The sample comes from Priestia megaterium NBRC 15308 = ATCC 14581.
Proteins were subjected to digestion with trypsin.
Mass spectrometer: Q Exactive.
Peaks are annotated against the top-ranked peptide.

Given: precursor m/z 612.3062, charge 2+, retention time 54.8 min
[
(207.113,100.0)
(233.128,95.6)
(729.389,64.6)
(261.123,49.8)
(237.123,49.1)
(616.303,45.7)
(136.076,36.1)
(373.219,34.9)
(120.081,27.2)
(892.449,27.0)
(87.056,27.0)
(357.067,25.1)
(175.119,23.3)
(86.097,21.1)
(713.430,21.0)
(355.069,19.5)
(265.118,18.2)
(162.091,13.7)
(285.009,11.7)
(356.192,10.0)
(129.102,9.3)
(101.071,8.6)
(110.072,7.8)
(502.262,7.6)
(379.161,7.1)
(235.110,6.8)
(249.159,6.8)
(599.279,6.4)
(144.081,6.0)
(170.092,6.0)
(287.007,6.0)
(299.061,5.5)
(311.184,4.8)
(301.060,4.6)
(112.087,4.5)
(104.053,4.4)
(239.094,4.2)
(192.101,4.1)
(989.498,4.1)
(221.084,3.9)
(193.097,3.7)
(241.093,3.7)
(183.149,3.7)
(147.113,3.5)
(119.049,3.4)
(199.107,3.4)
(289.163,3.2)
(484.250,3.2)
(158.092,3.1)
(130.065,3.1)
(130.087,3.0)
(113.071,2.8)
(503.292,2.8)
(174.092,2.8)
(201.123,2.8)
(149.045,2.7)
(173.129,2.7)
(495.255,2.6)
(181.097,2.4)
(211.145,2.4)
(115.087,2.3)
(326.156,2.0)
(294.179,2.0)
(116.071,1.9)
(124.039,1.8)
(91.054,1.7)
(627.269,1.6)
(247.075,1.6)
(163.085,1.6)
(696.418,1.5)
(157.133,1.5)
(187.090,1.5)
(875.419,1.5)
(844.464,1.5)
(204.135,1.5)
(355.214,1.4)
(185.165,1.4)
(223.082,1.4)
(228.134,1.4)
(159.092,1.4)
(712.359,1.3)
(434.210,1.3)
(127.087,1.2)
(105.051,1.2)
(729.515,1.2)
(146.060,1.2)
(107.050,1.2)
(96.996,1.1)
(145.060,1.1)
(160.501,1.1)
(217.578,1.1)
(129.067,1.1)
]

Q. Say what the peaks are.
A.
207.113  a2
233.128  internal PY-CO
729.389  y6
261.123  internal PY
616.303  y5
136.076  Imm-Y
373.219  y3
120.081  Imm-F
892.449  y7
87.056  Imm-N
175.119  y1
86.097  Imm-L/I
356.192  y3-NH3
502.262  y4
235.110  b2
599.279  y5-NH3
112.087  Imm-R-NH3
989.498  y8
199.107  internal PT
484.250  y4-H2O
158.092  y1-NH3
495.255  y8^2+
181.097  internal PT-H2O
875.419  y7-NH3
228.134  internal IN
712.359  y6-NH3

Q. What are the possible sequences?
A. SFPYINEPTR
How sure: 99%